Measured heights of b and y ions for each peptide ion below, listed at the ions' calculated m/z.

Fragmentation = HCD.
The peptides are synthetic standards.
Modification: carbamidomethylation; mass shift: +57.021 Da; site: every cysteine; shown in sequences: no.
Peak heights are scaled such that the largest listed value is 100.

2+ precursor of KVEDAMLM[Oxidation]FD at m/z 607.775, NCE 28
BEGIN PEAKS
134.045 : 6 = y1
228.171 : 2 = b2
281.113 : 100 = y2
357.213 : 6 = b3
394.205 : 17 = b7(2+)
428.149 : 31 = y3
467.722 : 43 = b8(2+)
472.240 : 6 = b4
541.233 : 10 = y4
543.277 : 9 = b5
672.273 : 3 = y5
674.318 : 33 = b6
787.402 : 54 = b7
934.437 : 60 = b8
1081.506 : 2 = b9
END PEAKS

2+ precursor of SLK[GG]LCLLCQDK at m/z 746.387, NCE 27
BEGIN PEAKS
147.113 : 10 = y1
201.123 : 5 = b2
262.140 : 5 = y2
390.198 : 6 = y3
443.261 : 62 = b3
550.229 : 34 = y4
556.345 : 20 = b4
646.328 : 82 = y9(2+)
663.313 : 17 = y5
716.376 : 7 = b5
776.397 : 16 = y6
936.428 : 85 = y7
942.544 : 10 = b7
1049.512 : 100 = y8
1102.575 : 5 = b8
1291.650 : 18 = y9
END PEAKS

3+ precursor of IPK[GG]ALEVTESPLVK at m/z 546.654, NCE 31
BEGIN PEAKS
147.113 : 11 = y1
211.144 : 6 = b2
228.663 : 2 = y4(2+)
246.181 : 9 = y2
319.205 : 2 = b5(2+)
359.265 : 3 = y3
383.727 : 10 = b6(2+)
387.224 : 13 = y7(2+)
433.261 : 2 = b7(2+)
453.282 : 4 = b3
456.318 : 24 = y4
483.785 : 7 = b8(2+)
524.319 : 13 = b4
543.350 : 46 = y5
637.403 : 16 = b5
640.348 : 2 = b11(2+)
672.393 : 55 = y6
714.409 : 3 = y12(2+)
762.935 : 17 = y13(2+)
766.446 : 79 = b6
773.440 : 100 = y7
865.514 : 25 = b7
872.509 : 18 = y8
966.562 : 2 = b8
1001.551 : 3 = y9
END PEAKS

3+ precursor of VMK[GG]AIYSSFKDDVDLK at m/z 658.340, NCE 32
BEGIN PEAKS
147.113 : 56 = y1
231.116 : 10 = b2
260.197 : 100 = y2
473.254 : 25 = b3
474.292 : 8 = y4
544.291 : 8 = b4
577.290 : 12 = y10(2+)
589.319 : 15 = y5
658.822 : 37 = y11(2+)
704.346 : 31 = y6
715.364 : 15 = y12(2+)
750.883 : 43 = y13(2+)
832.441 : 26 = y7
871.952 : 25 = y14(2+)
937.472 : 13 = y15(2+)
979.509 : 15 = y8
1066.542 : 18 = y9
1153.573 : 25 = y10
1316.637 : 32 = y11
1429.721 : 12 = y12
END PEAKS

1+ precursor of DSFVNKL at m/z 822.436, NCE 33
BEGIN PEAKS
203.066 : 12 = b2
260.197 : 60 = y2
350.135 : 100 = b3
374.240 : 65 = y3
449.203 : 33 = b4
473.308 : 19 = y4
563.246 : 8 = b5
620.377 : 6 = y5
691.341 : 2 = b6
707.409 : 8 = y6
END PEAKS

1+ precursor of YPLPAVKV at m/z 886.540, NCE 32
BEGIN PEAKS
246.181 : 25 = y2
261.123 : 25 = b2
345.250 : 12 = y3
374.207 : 18 = b3
416.287 : 3 = y4
471.260 : 8 = b4
513.340 : 100 = y5
542.297 : 19 = b5
626.424 : 7 = y6
641.366 : 32 = b6
723.476 : 9 = y7
769.461 : 14 = b7
END PEAKS